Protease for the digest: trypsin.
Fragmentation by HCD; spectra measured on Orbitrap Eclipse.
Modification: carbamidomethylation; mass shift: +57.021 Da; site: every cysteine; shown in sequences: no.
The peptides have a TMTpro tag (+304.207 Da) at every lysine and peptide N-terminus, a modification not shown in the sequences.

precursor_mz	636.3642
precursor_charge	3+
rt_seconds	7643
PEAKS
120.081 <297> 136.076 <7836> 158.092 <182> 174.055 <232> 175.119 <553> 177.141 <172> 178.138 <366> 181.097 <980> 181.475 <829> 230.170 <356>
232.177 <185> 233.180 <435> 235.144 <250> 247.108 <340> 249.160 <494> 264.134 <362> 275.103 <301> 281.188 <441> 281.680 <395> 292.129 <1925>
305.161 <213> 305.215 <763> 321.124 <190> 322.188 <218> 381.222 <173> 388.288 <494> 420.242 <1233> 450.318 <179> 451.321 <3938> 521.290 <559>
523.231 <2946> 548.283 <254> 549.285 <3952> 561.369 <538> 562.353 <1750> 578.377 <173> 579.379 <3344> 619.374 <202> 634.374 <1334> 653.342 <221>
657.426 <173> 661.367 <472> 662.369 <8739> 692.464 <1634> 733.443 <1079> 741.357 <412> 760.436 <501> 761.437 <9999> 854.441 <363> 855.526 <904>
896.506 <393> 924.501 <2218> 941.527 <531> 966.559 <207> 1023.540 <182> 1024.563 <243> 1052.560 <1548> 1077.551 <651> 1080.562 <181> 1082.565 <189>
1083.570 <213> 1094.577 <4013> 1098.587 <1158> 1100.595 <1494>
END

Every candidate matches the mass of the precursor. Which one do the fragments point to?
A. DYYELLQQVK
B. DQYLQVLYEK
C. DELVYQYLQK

C, i.e. DELVYQYLQK. b and y ions matched in the spectrum: 2 for A, 2 for B and 10 for C.

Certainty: 99%
Peak annotations: 136.076 -> immonium Y, 264.134 -> internal YQ-CO, 281.680 -> y2-NH3++, 292.129 -> internal YQ, 305.215 -> intact tag, 420.242 -> b1, 451.321 -> y1, 521.290 -> a2, 549.285 -> b2, 561.369 -> y2-H2O, 562.353 -> y2-NH3, 579.379 -> y2, 634.374 -> a3, 662.369 -> b3, 692.464 -> y3, 733.443 -> a4, 761.437 -> b4, 855.526 -> y4, 896.506 -> a5, 924.501 -> b5, 966.559 -> y5-NH3, 1024.563 -> a6, 1052.560 -> b6